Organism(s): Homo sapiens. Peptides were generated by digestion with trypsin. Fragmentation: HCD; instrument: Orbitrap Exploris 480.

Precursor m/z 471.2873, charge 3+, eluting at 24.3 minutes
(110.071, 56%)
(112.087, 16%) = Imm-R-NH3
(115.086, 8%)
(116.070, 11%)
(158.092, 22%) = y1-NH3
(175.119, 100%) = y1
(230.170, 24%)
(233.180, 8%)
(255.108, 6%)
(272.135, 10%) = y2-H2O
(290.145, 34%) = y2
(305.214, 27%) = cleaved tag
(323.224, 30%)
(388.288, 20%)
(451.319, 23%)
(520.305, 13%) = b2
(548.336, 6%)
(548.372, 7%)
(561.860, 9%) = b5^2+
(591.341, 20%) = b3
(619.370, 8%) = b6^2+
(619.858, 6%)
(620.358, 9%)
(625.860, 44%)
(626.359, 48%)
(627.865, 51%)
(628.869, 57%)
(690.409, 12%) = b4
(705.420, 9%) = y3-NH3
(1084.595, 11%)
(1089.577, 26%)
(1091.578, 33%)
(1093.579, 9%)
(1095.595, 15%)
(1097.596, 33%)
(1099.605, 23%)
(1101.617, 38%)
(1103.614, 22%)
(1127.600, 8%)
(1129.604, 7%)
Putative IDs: {"(tmtpro)-SQAVK(tmtpro)DR": 0.98}
Elemental formula: C48[13C]14H108N14[15N]4O18
Precursor mass error: -2.8 ppm
Share of listed intensity explained: 30%
Bond coverage: 5 of 6
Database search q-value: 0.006
Organism: Homo sapiens
Measured neutral mass: 1410.840 Da
Residues whose order the peaks leave open: S1-Q2